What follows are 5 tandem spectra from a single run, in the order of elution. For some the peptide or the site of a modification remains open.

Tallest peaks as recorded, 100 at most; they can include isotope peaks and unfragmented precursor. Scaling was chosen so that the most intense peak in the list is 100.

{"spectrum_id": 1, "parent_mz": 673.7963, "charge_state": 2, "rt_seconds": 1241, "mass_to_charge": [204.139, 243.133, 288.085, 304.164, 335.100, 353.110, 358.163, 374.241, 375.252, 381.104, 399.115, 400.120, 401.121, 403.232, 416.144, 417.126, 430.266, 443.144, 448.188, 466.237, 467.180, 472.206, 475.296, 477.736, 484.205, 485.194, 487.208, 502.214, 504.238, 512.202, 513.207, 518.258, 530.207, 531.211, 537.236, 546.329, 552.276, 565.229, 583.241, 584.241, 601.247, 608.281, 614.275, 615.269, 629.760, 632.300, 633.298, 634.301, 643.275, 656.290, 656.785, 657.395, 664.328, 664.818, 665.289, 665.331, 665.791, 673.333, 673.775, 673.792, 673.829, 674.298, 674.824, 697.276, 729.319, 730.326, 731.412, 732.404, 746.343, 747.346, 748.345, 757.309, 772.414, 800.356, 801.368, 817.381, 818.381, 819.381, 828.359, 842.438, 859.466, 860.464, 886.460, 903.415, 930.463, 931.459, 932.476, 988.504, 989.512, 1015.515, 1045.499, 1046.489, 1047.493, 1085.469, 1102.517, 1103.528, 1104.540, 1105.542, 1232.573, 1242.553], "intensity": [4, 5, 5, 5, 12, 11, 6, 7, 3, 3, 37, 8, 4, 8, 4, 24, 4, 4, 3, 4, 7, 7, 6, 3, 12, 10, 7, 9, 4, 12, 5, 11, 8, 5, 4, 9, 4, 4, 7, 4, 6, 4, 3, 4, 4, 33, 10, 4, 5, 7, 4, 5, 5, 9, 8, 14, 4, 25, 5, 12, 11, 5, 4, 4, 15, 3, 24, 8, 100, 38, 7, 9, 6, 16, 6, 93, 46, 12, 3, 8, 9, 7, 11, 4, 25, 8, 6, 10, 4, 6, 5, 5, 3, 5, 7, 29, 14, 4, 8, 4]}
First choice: EDGDLANNDAE[Methyl]R[Methyl] (low); EDGDLANND[Methyl]AE[Methyl]R (very low)
Observed mass: 1345.578 Da
Peak annotations for the leading candidate: 288.085 = int DGD, 399.115 = b4-H2O, 400.120 = b4-H2O M+1, 401.121 = b4-H2O M+2, 403.232 = y3, 417.126 = b4, 502.214 = a5, 512.202 = b5-H2O, 513.207 = b5-H2O M+1, 518.258 = y4, 530.207 = b5, 531.211 = b5 M+1, 583.241 = b6-H2O, 584.241 = b6-H2O M+1, 601.247 = b6, 615.269 = y5-NH3, 632.300 = y5, 633.298 = y5 M+1, 634.301 = y5 M+2, 665.289 = parent-NH3^2, 665.791 = parent-NH3^2 M+1, 673.792 = parent^2, 674.298 = parent^2 M+1, 697.276 = b7-H2O, 729.319 = y6-NH3, 730.326 = y6-NH3 M+1, 746.343 = y6, 747.346 = y6 M+1, 748.345 = y6 M+2, 800.356 = y7-NH3, 817.381 = y7, 818.381 = y7 M+1, 819.381 = y7 M+2, 930.463 = y8, 931.459 = y8 M+1, 1045.499 = y9, 1102.517 = y10

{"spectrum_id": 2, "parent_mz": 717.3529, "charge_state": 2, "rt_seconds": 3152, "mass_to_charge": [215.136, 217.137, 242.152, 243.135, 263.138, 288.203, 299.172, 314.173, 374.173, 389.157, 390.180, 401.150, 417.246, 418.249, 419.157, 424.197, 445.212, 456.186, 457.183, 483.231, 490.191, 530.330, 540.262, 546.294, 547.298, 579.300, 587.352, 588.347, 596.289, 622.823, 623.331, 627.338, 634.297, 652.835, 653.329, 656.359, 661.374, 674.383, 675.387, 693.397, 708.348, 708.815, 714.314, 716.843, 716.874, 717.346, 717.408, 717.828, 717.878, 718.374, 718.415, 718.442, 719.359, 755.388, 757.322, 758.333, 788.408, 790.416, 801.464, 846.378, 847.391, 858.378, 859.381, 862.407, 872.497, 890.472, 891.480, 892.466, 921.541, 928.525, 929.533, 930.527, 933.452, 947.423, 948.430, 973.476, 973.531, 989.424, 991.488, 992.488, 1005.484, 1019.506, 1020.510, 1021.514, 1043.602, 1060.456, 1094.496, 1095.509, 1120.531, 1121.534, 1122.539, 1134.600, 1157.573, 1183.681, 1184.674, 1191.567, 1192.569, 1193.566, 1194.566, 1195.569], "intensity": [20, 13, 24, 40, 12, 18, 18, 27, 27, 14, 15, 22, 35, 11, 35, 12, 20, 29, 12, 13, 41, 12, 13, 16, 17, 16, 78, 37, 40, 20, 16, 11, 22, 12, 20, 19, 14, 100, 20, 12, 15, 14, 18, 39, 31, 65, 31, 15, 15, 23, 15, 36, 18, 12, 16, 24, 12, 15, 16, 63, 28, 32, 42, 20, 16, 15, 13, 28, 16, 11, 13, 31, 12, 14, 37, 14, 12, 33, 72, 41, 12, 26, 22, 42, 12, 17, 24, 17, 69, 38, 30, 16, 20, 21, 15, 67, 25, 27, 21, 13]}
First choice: ELAED[Dehydrated]GYSGLEIR (high)
Mods: dehydration on D5
Error: +5.5 ppm
Observed mass: 1432.691 Da
Peak annotations: 215.136 = a2, 243.135 = b2, 288.203 = y2, 314.173 = b3, 417.246 = y3, 418.249 = y3 M+1, 530.330 = y4, 587.352 = y5, 596.289 = y11^2, 652.835 = y12^2, 674.383 = y6, 675.387 = y6 M+1, 708.348 = parent-H2O^2, 717.346 = parent^2, 973.476 = y9-H2O, 991.488 = y9, 992.488 = y9 M+1, 1120.531 = y10, 1121.534 = y10 M+1, 1122.539 = y10 M+2, 1191.567 = y11, 1192.569 = y11 M+1, 1193.566 = y11 M+2, 1194.566 = y11 M+3

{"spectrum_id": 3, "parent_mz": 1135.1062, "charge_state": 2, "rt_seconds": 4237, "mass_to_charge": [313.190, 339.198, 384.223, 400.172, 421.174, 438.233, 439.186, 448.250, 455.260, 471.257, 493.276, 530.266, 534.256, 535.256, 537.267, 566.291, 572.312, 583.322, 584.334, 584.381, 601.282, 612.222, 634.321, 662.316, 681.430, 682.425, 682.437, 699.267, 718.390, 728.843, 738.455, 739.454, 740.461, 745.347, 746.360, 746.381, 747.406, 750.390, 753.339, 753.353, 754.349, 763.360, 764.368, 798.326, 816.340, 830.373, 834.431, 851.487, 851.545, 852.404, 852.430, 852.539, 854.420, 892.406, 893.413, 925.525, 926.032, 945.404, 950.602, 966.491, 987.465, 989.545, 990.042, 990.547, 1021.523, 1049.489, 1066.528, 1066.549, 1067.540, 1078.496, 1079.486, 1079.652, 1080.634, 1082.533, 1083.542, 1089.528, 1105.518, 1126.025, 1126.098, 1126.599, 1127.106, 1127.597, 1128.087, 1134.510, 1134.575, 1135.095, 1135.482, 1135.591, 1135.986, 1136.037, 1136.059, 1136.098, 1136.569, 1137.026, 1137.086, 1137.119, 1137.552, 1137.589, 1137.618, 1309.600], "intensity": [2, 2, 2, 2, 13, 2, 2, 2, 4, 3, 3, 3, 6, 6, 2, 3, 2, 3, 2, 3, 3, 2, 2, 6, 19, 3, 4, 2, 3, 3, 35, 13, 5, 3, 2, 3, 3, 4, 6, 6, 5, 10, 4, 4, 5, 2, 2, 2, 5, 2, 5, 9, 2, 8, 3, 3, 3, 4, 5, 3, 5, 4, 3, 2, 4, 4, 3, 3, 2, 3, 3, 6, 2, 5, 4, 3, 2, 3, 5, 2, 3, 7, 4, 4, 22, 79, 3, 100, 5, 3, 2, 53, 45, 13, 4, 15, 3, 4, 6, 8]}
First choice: unknown
Observed mass: 2268.198 Da

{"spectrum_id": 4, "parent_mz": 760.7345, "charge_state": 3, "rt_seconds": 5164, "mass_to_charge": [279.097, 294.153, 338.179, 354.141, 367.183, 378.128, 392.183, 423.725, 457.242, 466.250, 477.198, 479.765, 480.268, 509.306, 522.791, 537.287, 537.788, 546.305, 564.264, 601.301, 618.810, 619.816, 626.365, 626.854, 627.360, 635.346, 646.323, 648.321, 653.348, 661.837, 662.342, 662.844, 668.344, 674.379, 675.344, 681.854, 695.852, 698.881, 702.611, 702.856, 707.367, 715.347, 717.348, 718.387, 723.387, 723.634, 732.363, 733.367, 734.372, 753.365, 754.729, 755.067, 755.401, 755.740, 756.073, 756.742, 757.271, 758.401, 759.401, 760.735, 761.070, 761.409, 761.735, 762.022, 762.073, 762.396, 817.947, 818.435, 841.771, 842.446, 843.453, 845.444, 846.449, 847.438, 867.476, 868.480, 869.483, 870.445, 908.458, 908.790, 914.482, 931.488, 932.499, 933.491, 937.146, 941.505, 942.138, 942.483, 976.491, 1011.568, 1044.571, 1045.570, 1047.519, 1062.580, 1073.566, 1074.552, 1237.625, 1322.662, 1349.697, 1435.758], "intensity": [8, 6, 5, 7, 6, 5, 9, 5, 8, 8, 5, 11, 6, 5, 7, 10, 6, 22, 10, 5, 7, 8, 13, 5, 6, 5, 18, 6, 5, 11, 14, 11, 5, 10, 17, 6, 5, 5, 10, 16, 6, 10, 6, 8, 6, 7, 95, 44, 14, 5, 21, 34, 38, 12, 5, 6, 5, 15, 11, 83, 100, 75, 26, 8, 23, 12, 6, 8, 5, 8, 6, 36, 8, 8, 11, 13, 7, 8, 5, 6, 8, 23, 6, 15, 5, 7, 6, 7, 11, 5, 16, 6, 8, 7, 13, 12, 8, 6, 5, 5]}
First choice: EMTK[Carbamidomethyl]VITAIYDLLGEENRK (moderate)
Observed mass: 2279.182 Da
Peak annotations: 279.097 = int YD, 338.179 = y5^2, 392.183 = int IYD, 457.242 = b8-H2O^2, 466.250 = b8^2, 479.765 = y8^2, 480.268 = y8^2 M+1, 522.791 = b9^2, 537.287 = y9^2, 537.788 = y9^2 M+1, 546.305 = y4, 618.810 = y10^2, 646.323 = b5, 661.837 = b11^2, 662.342 = b11^2 M+1, 662.844 = b11^2 M+2, 675.344 = y5, 715.347 = y6-NH3, 718.387 = b12^2, 732.363 = y6, 733.367 = y6 M+1, 734.372 = y6 M+2, 754.729 = parent-H2O^3, 755.067 = parent-NH3^3, 755.401 = parent-NH3^3 M+1, 755.740 = parent-NH3^3 M+2, 756.073 = parent-NH3^3 M+3, 760.735 = parent^3, 761.070 = parent^3 M+1, 761.409 = parent^3 M+2, 817.947 = y14^2, 842.446 = b7-H2O, 843.453 = b7-H2O M+1, 845.444 = y7, 846.449 = y7 M+1, 867.476 = y15^2, 914.482 = b8-NH3, 931.488 = b8, 932.499 = b8 M+1, 941.505 = y8-NH3, 1044.571 = b9, 1045.570 = b9 M+1, 1073.566 = y9, 1322.662 = b11, 1349.697 = y11, 1435.758 = b12

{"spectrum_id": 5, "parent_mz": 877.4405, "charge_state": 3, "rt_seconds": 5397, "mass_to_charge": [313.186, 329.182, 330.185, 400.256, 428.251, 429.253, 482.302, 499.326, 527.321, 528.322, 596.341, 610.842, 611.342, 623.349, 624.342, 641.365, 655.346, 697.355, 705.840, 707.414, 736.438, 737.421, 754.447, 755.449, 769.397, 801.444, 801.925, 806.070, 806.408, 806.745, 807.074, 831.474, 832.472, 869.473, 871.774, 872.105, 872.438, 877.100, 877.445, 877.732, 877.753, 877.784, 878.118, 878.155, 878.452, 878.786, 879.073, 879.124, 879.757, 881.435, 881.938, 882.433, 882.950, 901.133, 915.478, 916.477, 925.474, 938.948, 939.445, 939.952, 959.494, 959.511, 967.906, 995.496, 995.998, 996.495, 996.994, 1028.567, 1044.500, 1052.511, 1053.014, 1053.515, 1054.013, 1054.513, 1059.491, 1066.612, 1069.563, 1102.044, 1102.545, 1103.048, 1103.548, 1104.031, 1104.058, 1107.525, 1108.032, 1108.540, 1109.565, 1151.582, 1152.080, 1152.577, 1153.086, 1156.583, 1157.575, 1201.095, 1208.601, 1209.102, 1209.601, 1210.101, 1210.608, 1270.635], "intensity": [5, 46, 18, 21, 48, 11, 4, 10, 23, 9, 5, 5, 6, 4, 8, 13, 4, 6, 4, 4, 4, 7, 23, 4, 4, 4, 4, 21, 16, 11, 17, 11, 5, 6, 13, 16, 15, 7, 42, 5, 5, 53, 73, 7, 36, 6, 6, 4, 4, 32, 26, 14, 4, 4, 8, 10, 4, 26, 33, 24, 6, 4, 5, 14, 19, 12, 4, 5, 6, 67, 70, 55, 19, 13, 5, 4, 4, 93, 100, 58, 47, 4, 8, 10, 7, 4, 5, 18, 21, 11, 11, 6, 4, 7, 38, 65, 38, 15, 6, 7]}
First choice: not identified
Observed mass: 2629.300 Da

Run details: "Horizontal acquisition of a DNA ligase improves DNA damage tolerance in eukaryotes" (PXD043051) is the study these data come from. Taxonomy: Adineta vaga. Recorded for this sample: material: whole animal soluble protein extract. The proteins had been digested by trypsin. Recorded on timsTOF Pro.